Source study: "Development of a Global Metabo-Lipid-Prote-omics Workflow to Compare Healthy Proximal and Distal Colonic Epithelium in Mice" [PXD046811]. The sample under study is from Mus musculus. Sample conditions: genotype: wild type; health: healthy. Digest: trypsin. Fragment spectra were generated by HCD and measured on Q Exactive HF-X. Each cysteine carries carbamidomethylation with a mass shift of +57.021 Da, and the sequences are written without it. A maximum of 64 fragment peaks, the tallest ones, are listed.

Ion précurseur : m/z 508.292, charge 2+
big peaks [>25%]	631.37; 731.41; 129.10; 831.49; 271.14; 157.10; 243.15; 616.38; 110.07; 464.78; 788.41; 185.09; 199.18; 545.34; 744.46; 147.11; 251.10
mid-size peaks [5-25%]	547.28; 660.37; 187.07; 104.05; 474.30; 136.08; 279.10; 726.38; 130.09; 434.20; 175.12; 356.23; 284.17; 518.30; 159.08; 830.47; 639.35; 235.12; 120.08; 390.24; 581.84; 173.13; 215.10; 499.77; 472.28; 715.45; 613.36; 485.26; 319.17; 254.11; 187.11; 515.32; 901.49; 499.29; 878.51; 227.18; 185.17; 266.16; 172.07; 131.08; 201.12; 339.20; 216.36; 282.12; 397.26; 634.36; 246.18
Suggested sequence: SPSLLQSGVK
Conf.: confident, 99%
Modified residues: none
Elemental formula: C44H78N12O15
Backbone bonds with an ion: 8 of 9
Fragment annotation: y1 +K 147.11, y2 +V 246.18, y4 +SG 390.24, y5 +Q 518.30, y6 +L 631.37, y7 +L 744.46, y8 +S 831.49, y9++ +P 464.78, b2 +SP 185.09, y1-H2O 129.10, y1-NH3 130.09, y6-H2O 613.36, b3-H2O 254.11, a2 157.10, prec-H2O++ 499.29, prec-NH3++ 499.77